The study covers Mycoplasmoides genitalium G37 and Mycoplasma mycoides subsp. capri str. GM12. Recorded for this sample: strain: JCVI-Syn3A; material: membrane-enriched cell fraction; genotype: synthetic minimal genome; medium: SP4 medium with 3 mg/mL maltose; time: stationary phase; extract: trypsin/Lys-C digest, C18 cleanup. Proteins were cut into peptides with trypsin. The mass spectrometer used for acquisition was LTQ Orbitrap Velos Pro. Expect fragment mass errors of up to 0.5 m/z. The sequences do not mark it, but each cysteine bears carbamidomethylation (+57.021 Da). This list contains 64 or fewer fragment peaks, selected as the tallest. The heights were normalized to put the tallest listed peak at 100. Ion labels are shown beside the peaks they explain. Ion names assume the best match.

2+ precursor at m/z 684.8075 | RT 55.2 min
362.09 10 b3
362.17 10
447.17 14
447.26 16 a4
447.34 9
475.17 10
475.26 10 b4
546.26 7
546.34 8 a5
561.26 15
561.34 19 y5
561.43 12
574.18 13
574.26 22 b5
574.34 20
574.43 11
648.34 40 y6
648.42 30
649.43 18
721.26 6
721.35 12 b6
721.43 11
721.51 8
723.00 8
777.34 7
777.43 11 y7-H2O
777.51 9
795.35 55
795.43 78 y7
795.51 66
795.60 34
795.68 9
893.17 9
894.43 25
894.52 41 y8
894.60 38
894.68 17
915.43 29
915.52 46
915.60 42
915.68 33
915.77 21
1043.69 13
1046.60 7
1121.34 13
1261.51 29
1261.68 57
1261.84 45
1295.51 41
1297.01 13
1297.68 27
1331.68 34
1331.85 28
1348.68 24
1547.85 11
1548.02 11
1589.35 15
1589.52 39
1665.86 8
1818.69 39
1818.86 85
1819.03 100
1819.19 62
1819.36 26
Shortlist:
  MDDIVFSGNNEK (confidence 90%)
Modifications: none; Elemental formula: C57H89N15O22S; Calculated mass: 1367.6027 Da; Share of listed intensity explained: 16%; Protein match: Chromosome partition protein Smc (smc, A0AAE2EHZ2); Observed mass: 1367.600 Da